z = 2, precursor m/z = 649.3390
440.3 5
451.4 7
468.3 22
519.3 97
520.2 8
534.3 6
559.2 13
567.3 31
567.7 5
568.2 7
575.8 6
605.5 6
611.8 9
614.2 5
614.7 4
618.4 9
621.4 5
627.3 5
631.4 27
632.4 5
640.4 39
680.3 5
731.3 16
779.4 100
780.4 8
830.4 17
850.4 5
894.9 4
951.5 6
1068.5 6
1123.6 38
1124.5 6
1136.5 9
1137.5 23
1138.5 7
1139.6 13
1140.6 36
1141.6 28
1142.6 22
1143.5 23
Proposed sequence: (tmtpro)-YVPDATGDR [99%]
PTMs: a TMTpro tag on the N-terminus
Chemical formula: C50[13C]7H89N13[15N]2O19
Monoisotopic mass: 1296.6635 Da
Mass error: -0.0 ppm
Matched intensity: 57%
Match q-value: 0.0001
Stretches of unproven order: P3-D4, G7-D8
Peaks accounted for: 440.3 -> a1 | 468.3 -> b1 | 519.3 -> y5 | 520.2 -> y5 isotope | 567.3 -> b2 | 640.4 -> precursor-H2O++ | 731.3 -> y7 | 779.4 -> b4 | 780.4 -> b4 isotope | 830.4 -> y8 | 850.4 -> b5 | 951.5 -> b6 | 1123.6 -> b8 | 1124.5 -> b8 isotope

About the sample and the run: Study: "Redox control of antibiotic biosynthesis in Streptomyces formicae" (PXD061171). Species sampled: Streptomyces formicae. Recorded for this sample: material: whole-cell biomass; medium: SFM agar; time: 5 days growth. Enzyme used for proteolysis: trypsin. Note that the data were acquired on Orbitrap Eclipse with CID fragmentation. Fragment masses are of low resolution, good to about 0.5 m/z.